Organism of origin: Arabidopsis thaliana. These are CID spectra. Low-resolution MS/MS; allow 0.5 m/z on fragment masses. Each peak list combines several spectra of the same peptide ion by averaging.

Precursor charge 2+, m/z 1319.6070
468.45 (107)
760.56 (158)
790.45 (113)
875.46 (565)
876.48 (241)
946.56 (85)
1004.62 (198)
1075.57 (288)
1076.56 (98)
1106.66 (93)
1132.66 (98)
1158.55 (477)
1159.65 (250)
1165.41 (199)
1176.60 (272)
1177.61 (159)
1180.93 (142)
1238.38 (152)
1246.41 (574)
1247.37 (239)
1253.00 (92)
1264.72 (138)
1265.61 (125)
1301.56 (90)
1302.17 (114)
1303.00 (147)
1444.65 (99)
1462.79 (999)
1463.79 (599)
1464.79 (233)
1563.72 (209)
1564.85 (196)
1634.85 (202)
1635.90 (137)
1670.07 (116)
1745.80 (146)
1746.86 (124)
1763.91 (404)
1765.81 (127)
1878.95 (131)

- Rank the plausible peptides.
  [+304.2054]-YYEDEATPTGTC[+57.0215]GVC[+57.0215]VLGGER (confidence 99%)

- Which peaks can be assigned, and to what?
  b1 (468.45), b3 (760.56), y7 (790.45), b4 (875.46), b4 iso1 (876.48), y9 (946.56), b5 (1004.62), b6 (1075.57), b6 iso1 (1076.56), y10 (1106.66), b7-H2O (1158.55), b7-H2O iso1 (1159.65), b7 (1176.60), b7 iso1 (1177.61), y12 (1264.72), y12 iso1 (1265.61), y14 (1462.79), y14 iso1 (1463.79), y15 (1563.72), y15 iso1 (1564.85), y16 (1634.85), y16 iso1 (1635.90), y17-H2O (1745.80), y17 (1763.91), y18 (1878.95)

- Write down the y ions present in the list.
  y7, y9, y10, y12, y14, y15, y16, y17 and y18.

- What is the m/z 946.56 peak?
  The ion observed at m/z 946.56 is y9. It represents the last 9 residues (GVCVLGGER), charge 1+.